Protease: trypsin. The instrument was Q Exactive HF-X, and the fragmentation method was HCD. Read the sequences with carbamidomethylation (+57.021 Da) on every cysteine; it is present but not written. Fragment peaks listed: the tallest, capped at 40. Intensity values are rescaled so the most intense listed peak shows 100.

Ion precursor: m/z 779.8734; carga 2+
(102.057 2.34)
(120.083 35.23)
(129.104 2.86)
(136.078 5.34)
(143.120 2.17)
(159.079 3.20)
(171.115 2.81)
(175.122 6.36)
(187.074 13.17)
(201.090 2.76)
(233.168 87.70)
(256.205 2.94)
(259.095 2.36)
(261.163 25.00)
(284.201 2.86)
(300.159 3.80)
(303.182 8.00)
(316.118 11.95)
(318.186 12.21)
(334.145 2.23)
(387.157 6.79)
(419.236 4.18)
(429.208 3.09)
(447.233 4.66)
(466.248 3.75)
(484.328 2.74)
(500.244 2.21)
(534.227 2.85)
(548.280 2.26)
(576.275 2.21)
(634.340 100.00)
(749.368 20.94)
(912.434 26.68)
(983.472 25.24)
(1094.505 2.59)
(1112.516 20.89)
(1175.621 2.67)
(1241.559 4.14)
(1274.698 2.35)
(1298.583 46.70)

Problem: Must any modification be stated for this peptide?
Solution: Negative.

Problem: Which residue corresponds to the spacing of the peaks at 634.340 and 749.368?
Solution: The peaks are 115.028 apart, matching aspartate (D) with residue mass 115.027.

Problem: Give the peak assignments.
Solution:
175.122,y1
303.182,y3
466.248,y4
634.340,y6
749.368,y7
912.434,y8
983.472,y9
1112.516,y10
1241.559,y11
1298.583,y12
261.163,b2
318.186,b3
447.233,b4
576.275,b5
1094.505,y10-H2O
233.168,a2
419.236,a4
548.280,a5
143.120,int. IG-CO
159.079,int. GE-CO
171.115,int. IG
187.074,int. GE
201.090,int. EA
259.095,int. EE
300.159,int. IGE
316.118,int. GEE
387.157,int. GEEA
102.057,imm E
120.083,imm F
136.078,imm Y

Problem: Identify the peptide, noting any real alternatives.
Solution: FIGEEAYDPAYGAR
Confidence: 99%
Next best: nothing close

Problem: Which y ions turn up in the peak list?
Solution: y1, y3, y4, y6, y7, y8, y9, y10, y11 and y12.

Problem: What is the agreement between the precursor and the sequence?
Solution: With a calculated m/z of 779.8623, the error comes to +14.3 ppm.

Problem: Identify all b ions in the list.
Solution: b2, b3, b4 and b5.